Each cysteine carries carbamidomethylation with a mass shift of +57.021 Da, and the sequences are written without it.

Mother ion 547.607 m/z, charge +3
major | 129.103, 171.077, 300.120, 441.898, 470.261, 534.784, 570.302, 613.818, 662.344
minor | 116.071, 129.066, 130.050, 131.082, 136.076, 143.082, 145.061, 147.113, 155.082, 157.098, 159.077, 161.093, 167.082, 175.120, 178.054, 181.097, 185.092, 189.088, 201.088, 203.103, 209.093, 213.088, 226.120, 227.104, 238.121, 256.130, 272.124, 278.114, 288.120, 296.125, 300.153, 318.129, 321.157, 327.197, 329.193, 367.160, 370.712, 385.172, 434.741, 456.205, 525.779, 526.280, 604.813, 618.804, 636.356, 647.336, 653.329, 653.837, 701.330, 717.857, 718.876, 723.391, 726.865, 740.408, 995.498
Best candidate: STEPSAEAQSPARPGR
ID confidence: 0.99
PTMs: none
Formula: C66H109N23O26
Matched intensity: 82%
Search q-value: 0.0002
From protein: Uncharacterized protein (NEMVEDRAFT_v1g248025, A7SXZ3)
Peak annotations: 175.120 is y1 +R; 329.193 is y3 +PG; 327.197 is y6^2 +PAR; 370.712 is y7^2 +S; 434.741 is y8^2 +Q; 470.261 is y9^2 +A; 534.784 is y10^2 +E; 570.302 is y11^2 +A; 613.818 is y12^2 +S; 662.344 is y13^2 +P; 441.898 is y13^3; 726.865 is y14^2 +E; 189.088 is b2 +ST; 318.129 is b3 +E; 636.356 is y6-NH3; 723.391 is y7-NH3; 525.779 is y10-H2O^2; 604.813 is y12-H2O^2; 653.837 is y13-NH3^2; 717.857 is y14-H2O^2; 171.077 is b2-H2O; 300.120 is b3-H2O; 161.093 is a2; 131.082 is int(SA-CO); 155.082 is int(PG); 157.098 is int(PS-CO); 159.077 is int(SA); 167.082 is int(PS-H2O); 185.092 is int(PS); 201.088 is int(AE); 209.093 is int(EP-H2O); 227.104 is int(EP); 238.121 is int(PSA-H2O); 256.130 is int(PSA); 272.124 is int(AEA); 288.120 is int(SAE); 385.172 is int(EPSA); 526.280 is y10-H2O^2 isotope

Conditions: Sample: Nematostella vectensis. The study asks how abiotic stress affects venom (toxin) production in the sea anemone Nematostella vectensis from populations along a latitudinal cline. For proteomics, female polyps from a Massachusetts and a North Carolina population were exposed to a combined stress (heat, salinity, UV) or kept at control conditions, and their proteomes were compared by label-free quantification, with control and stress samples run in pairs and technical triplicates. The protein sample was treated with trypsin for digestion. Instrument and fragmentation method: Q Exactive, HCD.